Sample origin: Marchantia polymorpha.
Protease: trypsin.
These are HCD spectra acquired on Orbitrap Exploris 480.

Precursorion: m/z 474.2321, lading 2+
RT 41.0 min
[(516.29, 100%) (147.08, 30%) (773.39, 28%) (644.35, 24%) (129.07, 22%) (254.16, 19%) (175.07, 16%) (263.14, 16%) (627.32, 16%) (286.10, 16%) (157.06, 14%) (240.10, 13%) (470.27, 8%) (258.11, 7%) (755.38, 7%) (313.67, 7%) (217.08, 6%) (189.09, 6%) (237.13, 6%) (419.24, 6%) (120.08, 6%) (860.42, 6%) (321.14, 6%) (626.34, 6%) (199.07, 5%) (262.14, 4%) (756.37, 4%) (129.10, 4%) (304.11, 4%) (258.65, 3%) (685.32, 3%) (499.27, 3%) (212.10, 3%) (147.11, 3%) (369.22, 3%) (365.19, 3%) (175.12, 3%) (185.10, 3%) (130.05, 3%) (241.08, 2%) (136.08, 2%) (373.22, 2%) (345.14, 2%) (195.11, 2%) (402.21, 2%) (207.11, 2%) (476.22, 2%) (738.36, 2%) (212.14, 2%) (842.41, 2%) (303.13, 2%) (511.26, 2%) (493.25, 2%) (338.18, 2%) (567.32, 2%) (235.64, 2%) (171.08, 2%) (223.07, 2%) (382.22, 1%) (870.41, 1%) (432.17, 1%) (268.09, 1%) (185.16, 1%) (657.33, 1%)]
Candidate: SSEQPRPF - 99%
Modified residues: none
Elemental formula: C41H62N12O14
Calculated mass: 946.4508 Da
Precursor error: -1.3 ppm
Specificity: one end was not made by the enzyme
Stretches of unproven order: P7-F8
Labelled peaks:
- y2, 263.14
- y3, 419.24
- y4, 516.29
- y4++, 258.65
- y5, 644.35
- y6, 773.39
- y7, 860.42
- b2, 175.07
- b3, 304.11
- b4, 432.17
- b6, 685.32
- y3-NH3, 402.21
- y4-NH3, 499.27
- y5-NH3, 627.32
- y6-H2O, 755.38
- y6-NH3, 756.37
- y7-H2O, 842.41
- b2-H2O, 157.06
- b3-H2O, 286.10
- a2, 147.08
- a6, 657.33
- int. SE-CO, 189.09
- int. SE-H2O, 199.07
- int. SE, 217.08
- int. EQ-H2O, 240.10
- int. PR, 254.16
- int. EQ, 258.11
- int. SEQ, 345.14
- int. QPR, 382.22
- int. EQPR, 511.26
- imm. F, 120.08